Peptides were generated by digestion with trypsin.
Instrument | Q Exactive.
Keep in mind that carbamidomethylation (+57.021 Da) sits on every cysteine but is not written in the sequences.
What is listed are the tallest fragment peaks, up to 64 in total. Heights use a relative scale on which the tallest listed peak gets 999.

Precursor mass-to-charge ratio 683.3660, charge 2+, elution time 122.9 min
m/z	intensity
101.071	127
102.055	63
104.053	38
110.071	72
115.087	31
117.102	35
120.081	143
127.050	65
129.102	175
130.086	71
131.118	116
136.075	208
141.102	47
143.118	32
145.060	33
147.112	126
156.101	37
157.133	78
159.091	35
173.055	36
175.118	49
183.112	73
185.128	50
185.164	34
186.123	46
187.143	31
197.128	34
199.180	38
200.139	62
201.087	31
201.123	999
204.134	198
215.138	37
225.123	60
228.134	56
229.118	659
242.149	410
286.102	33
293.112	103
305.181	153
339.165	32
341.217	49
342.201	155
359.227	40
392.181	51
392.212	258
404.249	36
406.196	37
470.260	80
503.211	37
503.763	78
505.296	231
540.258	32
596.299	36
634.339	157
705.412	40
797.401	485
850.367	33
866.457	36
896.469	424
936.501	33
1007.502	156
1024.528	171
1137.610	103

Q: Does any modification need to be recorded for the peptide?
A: No, none.

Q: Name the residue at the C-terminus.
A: The residue is lysine (K).

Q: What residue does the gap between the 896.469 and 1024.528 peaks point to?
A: The two peaks differ by 128.059; this matches glutamine (Q), residue mass 128.059.

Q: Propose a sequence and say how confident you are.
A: DILQVYELSTGK (almost certain)

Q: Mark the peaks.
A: {"147.112": "y1+", "204.134": "y2+", "305.181": "y3+", "392.212": "y4+", "505.296": "y5+", "634.339": "y6+", "797.401": "y7+", "896.469": "y8+", "1024.528": "y9+", "1137.610": "y10+", "229.118": "b2+", "342.201": "b3+", "470.260": "b4+", "129.102": "y1-H2O+", "130.086": "y1-NH3+", "186.123": "y2-H2O+", "1007.502": "y9-NH3+", "503.763": "y9-H2O++", "201.123": "a2+", "200.139": "int(QV-CO)", "228.134": "int(QV)", "242.149": "int(LQ)", "293.112": "int(YE)", "341.217": "int(LQV)", "392.181": "int(VYE)", "406.196": "int(YEL)", "101.071": "immonium Q", "102.055": "immonium E", "136.075": "immonium Y"}

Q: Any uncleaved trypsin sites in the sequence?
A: No missed cleavages.